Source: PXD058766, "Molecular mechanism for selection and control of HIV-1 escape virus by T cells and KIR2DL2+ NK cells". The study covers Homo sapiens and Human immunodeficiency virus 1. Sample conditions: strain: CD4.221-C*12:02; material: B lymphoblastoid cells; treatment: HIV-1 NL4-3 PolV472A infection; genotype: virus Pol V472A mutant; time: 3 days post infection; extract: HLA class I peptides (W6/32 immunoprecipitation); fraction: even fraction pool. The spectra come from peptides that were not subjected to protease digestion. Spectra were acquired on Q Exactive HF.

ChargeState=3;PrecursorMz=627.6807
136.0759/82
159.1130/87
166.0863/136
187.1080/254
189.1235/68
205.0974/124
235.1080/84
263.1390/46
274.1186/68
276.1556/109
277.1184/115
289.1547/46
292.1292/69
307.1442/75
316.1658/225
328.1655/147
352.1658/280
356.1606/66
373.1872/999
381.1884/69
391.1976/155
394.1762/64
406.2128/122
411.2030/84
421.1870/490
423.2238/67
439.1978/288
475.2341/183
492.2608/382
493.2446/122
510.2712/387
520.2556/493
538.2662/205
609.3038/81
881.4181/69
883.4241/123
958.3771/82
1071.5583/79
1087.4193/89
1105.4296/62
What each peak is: 136.0759 -> immonium Y, 381.1884 -> y4, 492.2608 -> y5-NH3, 1071.5583 -> y10
What it could be:
#1 VQGDILALYNTALKPGHA [60%]
#2 something else [40%]